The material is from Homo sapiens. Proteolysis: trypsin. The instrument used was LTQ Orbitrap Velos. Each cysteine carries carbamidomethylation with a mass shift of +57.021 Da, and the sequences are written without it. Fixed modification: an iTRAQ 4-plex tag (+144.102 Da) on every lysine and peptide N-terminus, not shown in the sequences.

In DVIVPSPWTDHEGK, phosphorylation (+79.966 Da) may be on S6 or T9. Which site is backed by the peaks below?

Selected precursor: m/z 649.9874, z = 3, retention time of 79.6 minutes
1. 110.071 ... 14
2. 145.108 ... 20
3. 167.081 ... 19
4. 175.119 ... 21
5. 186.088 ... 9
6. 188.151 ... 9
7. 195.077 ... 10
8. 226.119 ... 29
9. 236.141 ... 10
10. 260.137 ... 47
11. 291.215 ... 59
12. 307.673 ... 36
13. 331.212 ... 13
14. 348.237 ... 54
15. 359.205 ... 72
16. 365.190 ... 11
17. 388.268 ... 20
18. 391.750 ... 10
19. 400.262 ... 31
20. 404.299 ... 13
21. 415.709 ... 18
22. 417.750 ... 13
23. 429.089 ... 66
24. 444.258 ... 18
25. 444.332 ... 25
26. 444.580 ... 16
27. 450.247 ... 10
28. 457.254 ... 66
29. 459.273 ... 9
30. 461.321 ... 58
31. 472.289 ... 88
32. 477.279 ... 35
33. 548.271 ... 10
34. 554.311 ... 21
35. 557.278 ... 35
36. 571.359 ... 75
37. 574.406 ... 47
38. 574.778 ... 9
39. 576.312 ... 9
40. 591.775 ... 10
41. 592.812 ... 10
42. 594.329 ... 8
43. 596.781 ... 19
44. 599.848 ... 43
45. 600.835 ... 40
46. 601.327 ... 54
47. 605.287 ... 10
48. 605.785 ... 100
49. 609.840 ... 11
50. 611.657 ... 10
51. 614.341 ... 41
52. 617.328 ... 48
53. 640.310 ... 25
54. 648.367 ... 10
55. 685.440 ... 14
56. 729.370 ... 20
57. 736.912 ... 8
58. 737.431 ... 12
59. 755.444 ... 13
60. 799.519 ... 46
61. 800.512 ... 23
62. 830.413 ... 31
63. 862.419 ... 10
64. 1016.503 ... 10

Answer: S6 (DVIVPS(+79.97)PWTDHEGK). The observation of y6^2 at 415.709, y8^2 at 557.278 and y6 at 830.413 is consistent with S6 and inconsistent with T9.

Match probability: 99%
Identified fragments:
| m/z | ion |
|---|---|
| 291.22 | y1 |
| 348.24 | y2 |
| 477.28 | y3 |
| 614.34 | y4 |
| 307.67 | y4^2 |
| 729.37 | y5 |
| 365.19 | y5^2 |
| 830.41 | y6 |
| 415.71 | y6^2 |
| 557.28 | y8^2 |
| 260.14 | b1 |
| 359.21 | b2 |
| 472.29 | b3 |
| 571.36 | b4 |
| 459.27 | y3-H2O |
| 548.27 | y8-H2O^2 |
| 640.31 | y10-H3PO4^2 |
| 737.43 | b6-H3PO4 |
| 331.21 | a2 |
| 617.33 | precursor-H3PO4^3 |
| 110.07 | imm. H |
| 145.11 | whole tag |